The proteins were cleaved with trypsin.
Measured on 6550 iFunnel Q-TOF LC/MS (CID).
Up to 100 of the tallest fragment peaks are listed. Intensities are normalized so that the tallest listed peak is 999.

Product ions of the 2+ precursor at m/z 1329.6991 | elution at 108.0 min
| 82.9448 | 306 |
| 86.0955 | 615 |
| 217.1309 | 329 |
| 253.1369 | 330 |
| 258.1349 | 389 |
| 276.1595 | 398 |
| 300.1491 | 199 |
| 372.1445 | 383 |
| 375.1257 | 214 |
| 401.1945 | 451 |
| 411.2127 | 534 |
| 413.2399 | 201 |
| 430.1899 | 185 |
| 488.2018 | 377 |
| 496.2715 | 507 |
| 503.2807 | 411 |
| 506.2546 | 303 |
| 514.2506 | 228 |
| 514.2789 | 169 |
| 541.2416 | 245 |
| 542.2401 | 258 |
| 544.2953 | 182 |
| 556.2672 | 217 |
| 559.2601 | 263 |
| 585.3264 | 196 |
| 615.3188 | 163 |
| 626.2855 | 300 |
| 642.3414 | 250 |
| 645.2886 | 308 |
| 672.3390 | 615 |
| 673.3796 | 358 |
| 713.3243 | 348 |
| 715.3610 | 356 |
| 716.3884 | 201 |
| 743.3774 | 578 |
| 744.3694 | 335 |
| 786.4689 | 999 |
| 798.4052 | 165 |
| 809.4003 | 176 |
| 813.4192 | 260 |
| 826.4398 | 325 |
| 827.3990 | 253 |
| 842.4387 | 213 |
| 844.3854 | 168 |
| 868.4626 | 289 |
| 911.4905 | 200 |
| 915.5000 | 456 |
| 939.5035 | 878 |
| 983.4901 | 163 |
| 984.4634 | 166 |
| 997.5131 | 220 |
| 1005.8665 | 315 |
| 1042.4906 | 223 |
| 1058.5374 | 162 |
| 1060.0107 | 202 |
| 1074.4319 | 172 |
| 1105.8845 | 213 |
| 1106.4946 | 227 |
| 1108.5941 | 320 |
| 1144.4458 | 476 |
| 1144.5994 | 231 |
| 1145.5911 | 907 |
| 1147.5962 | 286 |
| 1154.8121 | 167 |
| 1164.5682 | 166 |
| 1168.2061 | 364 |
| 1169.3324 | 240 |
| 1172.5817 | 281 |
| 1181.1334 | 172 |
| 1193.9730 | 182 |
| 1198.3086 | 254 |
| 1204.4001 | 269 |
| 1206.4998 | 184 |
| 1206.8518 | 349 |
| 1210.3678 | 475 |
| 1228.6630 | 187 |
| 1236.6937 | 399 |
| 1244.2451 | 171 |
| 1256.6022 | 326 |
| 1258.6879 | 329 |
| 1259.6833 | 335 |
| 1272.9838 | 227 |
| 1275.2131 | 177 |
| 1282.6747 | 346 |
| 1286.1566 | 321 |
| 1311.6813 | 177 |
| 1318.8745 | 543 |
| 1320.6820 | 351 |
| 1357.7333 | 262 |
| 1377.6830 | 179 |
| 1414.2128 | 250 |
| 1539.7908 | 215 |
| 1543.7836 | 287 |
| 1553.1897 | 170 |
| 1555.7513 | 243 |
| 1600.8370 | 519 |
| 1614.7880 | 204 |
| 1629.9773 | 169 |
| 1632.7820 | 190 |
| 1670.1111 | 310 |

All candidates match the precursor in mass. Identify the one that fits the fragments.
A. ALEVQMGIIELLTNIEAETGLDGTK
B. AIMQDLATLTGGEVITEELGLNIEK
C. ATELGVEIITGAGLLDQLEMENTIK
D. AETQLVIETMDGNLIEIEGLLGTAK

Candidate B: AIMQDLATLTGGEVITEELGLNIEK.

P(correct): 99%
Peak assignments: 786.4689 = y7, 1145.5911 = y10, 939.5035 = b9-H2O, 86.0955 = immonium L/I, 672.3390 = b6, 743.3774 = b7, 1600.8370 = y15, 915.5000 = y8, 503.2807 = y4, 276.1595 = y2, 673.3796 = y6, 1320.6820 = p-H2O++, 1259.6833 = y11 iso1, 1258.6879 = y11, 1172.5817 = b12, 559.2601 = b5, 1357.7333 = y12, 827.3990 = b8-NH3, 541.2416 = b5-H2O, 1144.5994 = a12, 842.4387 = y16-H2O++, 413.2399 = internal-ELGL, 1058.5374 = b10